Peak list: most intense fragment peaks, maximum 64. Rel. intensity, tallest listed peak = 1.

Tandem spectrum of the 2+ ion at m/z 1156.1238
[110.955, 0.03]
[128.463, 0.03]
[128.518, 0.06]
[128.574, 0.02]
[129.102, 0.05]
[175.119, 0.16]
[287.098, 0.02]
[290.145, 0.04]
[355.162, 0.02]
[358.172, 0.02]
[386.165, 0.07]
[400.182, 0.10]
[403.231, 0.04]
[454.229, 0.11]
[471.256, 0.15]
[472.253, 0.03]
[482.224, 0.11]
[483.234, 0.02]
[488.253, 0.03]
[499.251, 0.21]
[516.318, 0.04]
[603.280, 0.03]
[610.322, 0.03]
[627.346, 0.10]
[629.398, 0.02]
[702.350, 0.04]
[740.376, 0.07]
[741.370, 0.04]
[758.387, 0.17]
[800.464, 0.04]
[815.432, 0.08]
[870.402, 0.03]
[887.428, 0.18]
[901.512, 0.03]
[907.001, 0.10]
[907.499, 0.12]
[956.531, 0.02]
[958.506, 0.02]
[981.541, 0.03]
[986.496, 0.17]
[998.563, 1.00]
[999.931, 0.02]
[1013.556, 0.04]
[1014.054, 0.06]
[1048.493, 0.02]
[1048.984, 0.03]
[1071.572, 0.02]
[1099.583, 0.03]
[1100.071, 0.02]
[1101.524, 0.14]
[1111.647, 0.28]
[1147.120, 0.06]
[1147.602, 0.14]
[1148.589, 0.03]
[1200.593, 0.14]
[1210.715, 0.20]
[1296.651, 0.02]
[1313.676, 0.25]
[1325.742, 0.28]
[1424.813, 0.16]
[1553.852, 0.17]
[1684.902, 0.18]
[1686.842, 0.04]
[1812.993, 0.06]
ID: LGDNVKMEVDVIPTGNLLIDR
Certainty: firm, 99%
Lower-ranked matches: nothing close
Modifications: none | Formula: C100H171N27O33S | Monoisotopic mass: 2310.2253 Da | Source protein: Protein RecA (recA, B2UPW5) | Position in protein: 41-61 | Organism: Akkermansia muciniphila | Residues the ladder does not order: G2-D3, G15-N16
Interpreted peaks: 175.119: y(1), 287.098: int(GDN), 290.145: y(2), 386.165: int(GDNV), 400.182: b(4), 403.231: y(3), 471.256: a(5), 482.224: b(5)-NH3, 488.253: int(VKME), 499.251: b(5), 516.318: y(4), 610.322: b(6)-NH3, 627.346: b(6), 629.398: y(5), 740.376: b(7)-H2O, 758.387: b(7), 800.464: y(7), 870.402: b(8)-NH3, 887.428: b(8), 901.512: y(8), 907.001: y(16)^2+, 907.499: y(16)^2+ isotope, 956.531: y(17)^2+, 958.506: a(9), 981.541: y(9)-NH3, 986.496: b(9), 998.563: y(9), 1013.556: y(18)^2+, 1014.054: y(18)^2+ isotope, 1099.583: y(20)^2+, 1101.524: b(10), 1111.647: y(10), 1147.120: prec-H2O^2+, 1147.602: prec-NH3^2+, 1200.593: b(11), 1210.715: y(11), 1296.651: b(12)-NH3, 1313.676: b(12), 1325.742: y(12), 1424.813: y(13), 1553.852: y(14), 1684.902: y(15), 1812.993: y(16)

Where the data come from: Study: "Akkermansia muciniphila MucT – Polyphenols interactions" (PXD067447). Sample source (organism): Akkermansia muciniphila ATCC BAA-835. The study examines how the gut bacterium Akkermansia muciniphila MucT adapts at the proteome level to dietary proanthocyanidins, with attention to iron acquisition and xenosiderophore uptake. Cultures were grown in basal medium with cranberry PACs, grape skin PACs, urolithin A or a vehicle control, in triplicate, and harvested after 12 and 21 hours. Conditions of this sample: strain: MucT (ATCC BAA-835); material: cells; medium: basal medium; treatment: vehicle control; time: 21 h. The sample was digested using trypsin. Instrument and fragmentation method: Orbitrap Exploris 480, HCD.